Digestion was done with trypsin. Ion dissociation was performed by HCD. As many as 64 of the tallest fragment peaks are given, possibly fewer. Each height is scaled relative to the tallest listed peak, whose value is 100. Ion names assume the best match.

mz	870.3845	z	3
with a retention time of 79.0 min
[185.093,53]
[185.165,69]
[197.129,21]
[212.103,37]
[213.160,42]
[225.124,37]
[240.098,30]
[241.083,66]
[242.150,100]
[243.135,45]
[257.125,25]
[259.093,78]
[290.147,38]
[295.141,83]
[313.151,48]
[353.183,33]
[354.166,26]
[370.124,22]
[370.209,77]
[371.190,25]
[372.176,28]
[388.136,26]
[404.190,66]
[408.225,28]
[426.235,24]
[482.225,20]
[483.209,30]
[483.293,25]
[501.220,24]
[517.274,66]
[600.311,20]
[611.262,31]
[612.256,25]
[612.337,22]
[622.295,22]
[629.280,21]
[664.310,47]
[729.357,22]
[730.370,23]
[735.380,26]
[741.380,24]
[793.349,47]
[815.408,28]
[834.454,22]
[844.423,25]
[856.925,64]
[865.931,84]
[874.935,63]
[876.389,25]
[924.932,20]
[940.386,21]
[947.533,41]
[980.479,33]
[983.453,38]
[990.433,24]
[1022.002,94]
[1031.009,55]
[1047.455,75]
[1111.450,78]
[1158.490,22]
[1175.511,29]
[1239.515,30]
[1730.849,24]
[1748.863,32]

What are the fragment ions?
b2 242.150, y9 1111.450, b3 370.209, y9-CH4SO 1047.455, y4 517.274, y3 404.190, y5 664.310, y6 793.349, y2 290.147, b2-NH3 225.124, b3-NH3 353.183, y10 1239.515, y10-CH4SO 1175.511, internal-LEE 372.176, internal-EEE 388.136, internal-LEE-H2O 354.166, y7-CH4SO 876.389, internal-QLE 371.190, b4 483.293, b6 741.380, y8-CH4SO 990.433, internal-LEEE 501.220, y6-CH4SO 729.357, internal-EEE-H2O 370.124, b5 612.337, y7 940.386, y5-CH4SO 600.311

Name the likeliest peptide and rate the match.
IQQLEEELEEEQGNM(+15.99)EM(+15.99)LNDR
Certainty: 99%

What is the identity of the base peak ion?
m/z 242.150 is b2: the first 2 residues (IQ), charge 1+.

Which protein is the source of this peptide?
Myosin-11a isoform X1 (myh11a, A0A8M9QFE6), residues 1745 to 1765.

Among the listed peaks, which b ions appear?
b2, b3, b4, b5 and b6.

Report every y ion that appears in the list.
y2, y3, y4, y5, y6, y7, y9 and y10.